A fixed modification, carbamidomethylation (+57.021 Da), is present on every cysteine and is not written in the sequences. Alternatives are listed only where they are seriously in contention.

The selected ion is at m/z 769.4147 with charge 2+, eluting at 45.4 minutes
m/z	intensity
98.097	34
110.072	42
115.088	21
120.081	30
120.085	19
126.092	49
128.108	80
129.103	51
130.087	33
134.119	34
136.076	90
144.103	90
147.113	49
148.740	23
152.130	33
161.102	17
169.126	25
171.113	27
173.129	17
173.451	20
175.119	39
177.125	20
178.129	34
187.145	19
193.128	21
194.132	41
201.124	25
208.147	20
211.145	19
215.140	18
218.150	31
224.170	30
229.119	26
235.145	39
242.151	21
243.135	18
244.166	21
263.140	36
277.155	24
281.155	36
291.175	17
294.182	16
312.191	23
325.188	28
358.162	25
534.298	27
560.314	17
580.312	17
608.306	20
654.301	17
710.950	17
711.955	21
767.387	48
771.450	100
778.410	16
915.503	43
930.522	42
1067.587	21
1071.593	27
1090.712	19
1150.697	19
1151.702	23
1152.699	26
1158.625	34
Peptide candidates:
1. LDELHGLLSENVAK, 99%
Modifications: none | Molecular formula: C67H112N18O23 | Theoretical neutral mass: 1536.8148 Da | Precursor error: +0.0 ppm | Bond coverage: 7 of 13 | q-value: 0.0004
Fragment annotation: immonium H (110.072), y1-H2O (129.103), y1-NH3 (130.087), y1 (147.113), a2 (201.124), y2 (218.150), b2 (229.119), b3 (358.162), y10++ (534.298), a5 (580.312), b5 (608.306), b7 (778.410), y9 (930.522), y10 (1067.587)

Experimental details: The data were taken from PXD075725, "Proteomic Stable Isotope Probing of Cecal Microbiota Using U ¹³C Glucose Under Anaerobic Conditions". Recorded for this sample: organism: mouse cecal microbiota; treatment: 100% U-13C glucose labelling; medium: deoxygenated M9 medium with 0.3 g/L sodium thioglycolate; setting: anaerobic incubation. Protease: trypsin. Acquisition details: instrument Orbitrap Fusion Lumos, fragmentation HCD.